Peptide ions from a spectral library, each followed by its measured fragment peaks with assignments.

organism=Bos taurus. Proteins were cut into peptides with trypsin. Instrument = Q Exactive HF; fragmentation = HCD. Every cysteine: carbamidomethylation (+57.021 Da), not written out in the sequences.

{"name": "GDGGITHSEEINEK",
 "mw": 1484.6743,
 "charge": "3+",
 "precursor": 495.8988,
 "mass_to_charge": [145.061, 147.112, 165.102, 173.056, 175.119, 183.113, 184.072, 185.165, 201.123, 203.101, 211.108, 212.102, 215.757, 215.783, 223.108, 226.082, 227.066, 231.097, 239.113, 244.093, 246.181, 269.089, 276.134, 288.203, 303.972, 304.011, 304.160, 341.107, 358.137, 374.239, 380.201, 418.204, 459.766, 460.266, 471.291, 484.229, 487.748, 493.232, 531.291, 534.754, 543.754, 591.303, 618.325, 619.328, 619.818, 632.330, 634.354, 646.302, 657.318, 675.840, 676.347, 676.842, 692.362, 717.342, 731.377, 743.374, 744.358, 748.397, 759.397, 761.378, 763.411, 779.333, 834.442, 848.397],
 "intensity": [15, 36, 11, 26, 22, 45, 12, 13, 53, 18, 18, 20, 76, 37, 17, 12, 27, 23, 15, 58, 20, 17, 26, 12, 16, 14, 13, 12, 16, 15, 38, 31, 21, 23, 100, 13, 17, 22, 34, 11, 34, 11, 19, 30, 16, 54, 47, 33, 30, 19, 20, 29, 28, 40, 11, 25, 13, 85, 32, 65, 35, 27, 19, 28],
 "ann": ["a_2+", "y_1+", "", "b_2+", "", "", "", "", "", "", "", "", "", "", "", "", "", "", "", "", "", "b_4-H2O+", "", "", "", "", "", "", "", "", "", "", "", "", "", "y_8-H2O++", "", "y_8++", "", "y_9-H2O++", "y_9++", "", "", "", "", "y_5+", "", "", "y_12++", "", "", "", "", "", "", "", "", "", "", "", "", "", "", "y_7+"]}
P(correct): 0.99

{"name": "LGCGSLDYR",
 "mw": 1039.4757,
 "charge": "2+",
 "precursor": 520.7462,
 "mass_to_charge": [143.119, 147.113, 149.045, 149.197, 159.113, 167.056, 173.129, 175.119, 183.112, 187.072, 201.122, 207.113, 213.033, 216.328, 216.350, 218.062, 223.064, 223.157, 228.134, 235.109, 235.146, 240.098, 247.436, 248.159, 254.150, 260.197, 262.151, 272.165, 281.052, 299.062, 300.062, 301.059, 303.977, 304.013, 338.181, 345.978, 359.027, 371.191, 377.177, 416.038, 435.691, 436.195, 492.208, 509.999, 510.999, 511.285, 512.253, 589.288, 605.287, 653.325, 710.349, 736.253, 753.461, 768.350, 789.450, 839.391, 853.442, 868.479, 870.381, 926.419, 927.403],
 "intensity": [9, 37, 17, 7, 30, 8, 19, 22, 36, 9, 19, 20, 15, 9, 100, 8, 10, 9, 10, 11, 11, 7, 7, 9, 17, 10, 33, 13, 21, 62, 50, 19, 25, 10, 50, 10, 9, 9, 12, 22, 11, 13, 23, 17, 19, 9, 10, 9, 39, 14, 36, 9, 9, 29, 12, 52, 11, 12, 18, 41, 51],
 "ann": ["a_2+", "", "", "", "", "", "", "y_1+", "", "", "", "", "", "", "", "", "", "", "", "", "", "", "", "", "", "", "", "", "", "", "", "", "", "", "y_2+", "", "", "", "", "", "y_7++", "", "", "", "", "", "", "", "", "y_5+", "y_6+", "", "", "", "", "", "", "", "y_7+", "", "y_8+"]}
P(correct): 0.99

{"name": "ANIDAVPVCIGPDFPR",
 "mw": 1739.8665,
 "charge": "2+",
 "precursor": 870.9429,
 "mass_to_charge": [175.120, 186.088, 214.156, 219.382, 261.008, 272.172, 286.141, 300.156, 304.005, 353.220, 372.152, 414.199, 421.313, 471.216, 485.235, 539.284, 567.282, 579.284, 584.309, 674.846, 688.339, 689.758, 1157.305, 1157.578, 1256.654, 1442.713],
 "intensity": [5, 12, 5, 4, 4, 22, 6, 6, 15, 5, 5, 5, 5, 5, 9, 7, 7, 5, 9, 4, 8, 7, 8, 100, 7, 6],
 "ann": ["y_1+", "b_2+", "", "", "", "y_2+", "internal DAV", "internal IDA", "", "", "", "b_4+", "", "", "b_5+", "", "b_6-NH3+", "y_10++", "b_6+", "", "y_6+", "", "", "y_10+", "y_11+", "y_13+"]}
P(correct): 0.99